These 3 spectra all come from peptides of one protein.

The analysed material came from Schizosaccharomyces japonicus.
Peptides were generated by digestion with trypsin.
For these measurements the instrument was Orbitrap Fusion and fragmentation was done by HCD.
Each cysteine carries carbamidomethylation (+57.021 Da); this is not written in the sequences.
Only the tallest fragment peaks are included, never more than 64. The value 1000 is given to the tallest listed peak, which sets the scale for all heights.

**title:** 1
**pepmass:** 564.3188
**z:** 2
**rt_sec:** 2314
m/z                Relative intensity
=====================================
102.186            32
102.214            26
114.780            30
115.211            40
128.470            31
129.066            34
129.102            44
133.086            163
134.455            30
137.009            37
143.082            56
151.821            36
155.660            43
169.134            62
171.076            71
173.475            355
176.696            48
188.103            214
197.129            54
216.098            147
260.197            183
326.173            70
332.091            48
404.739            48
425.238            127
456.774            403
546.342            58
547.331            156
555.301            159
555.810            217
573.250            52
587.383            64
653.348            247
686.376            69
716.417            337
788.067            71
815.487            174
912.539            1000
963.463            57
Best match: NTPVEVIDLK [0.99]
What each peak is: 129.102: y1-H2O, 169.134: int. PV-CO, 188.103: a2, 197.129: int. PV, 216.098: b2, 260.197: y2, 326.173: int. PVE, 425.238: int. PVEV, 456.774: y8^2, 555.810: parent-NH3^2, 653.348: int. PVEVID, 716.417: y6, 815.487: y7, 912.539: y8

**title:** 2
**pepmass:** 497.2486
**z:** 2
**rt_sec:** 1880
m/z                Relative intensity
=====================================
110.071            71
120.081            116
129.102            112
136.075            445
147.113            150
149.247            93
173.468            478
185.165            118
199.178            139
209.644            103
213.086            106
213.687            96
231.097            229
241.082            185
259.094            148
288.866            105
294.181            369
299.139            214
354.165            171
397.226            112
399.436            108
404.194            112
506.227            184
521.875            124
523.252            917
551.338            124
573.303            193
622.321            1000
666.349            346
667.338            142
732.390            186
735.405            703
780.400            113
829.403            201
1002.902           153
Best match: EELVNDFK [0.99]
What each peak is: 120.081: immonium F, 129.102: y1-H2O, 147.113: y1, 231.097: a2, 241.082: b2-H2O, 259.094: b2, 294.181: y2, 354.165: b3-H2O, 506.227: y4-NH3, 523.252: y4, 622.321: y5, 735.405: y6

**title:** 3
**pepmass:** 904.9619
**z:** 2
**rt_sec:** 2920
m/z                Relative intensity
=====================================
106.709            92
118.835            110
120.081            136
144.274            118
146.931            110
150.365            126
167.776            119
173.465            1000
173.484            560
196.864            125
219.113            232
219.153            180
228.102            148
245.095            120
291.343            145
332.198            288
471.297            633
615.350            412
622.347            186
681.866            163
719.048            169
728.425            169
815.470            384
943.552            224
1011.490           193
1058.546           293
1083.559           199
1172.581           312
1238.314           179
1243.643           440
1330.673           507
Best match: FAIFSANDQSLGSPNLK [0.99]
What each peak is: 120.081: immonium F, 219.113: b2, 332.198: b3, 471.297: y4, 615.350: y6, 728.425: y7, 815.470: y8, 1058.546: y10, 1172.581: y11, 1243.643: y12, 1330.673: y13

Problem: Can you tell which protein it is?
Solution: Eukaryotic translation initiation factor 3 subunit B (tif302, B6K7M8).

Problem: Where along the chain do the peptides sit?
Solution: NTPVEVIDLK (445-454), FAIFSANDQSLGSPNLK (469-485), EELVNDFK (609-616).

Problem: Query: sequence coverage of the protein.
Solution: Coverage 5% (35/723 residues).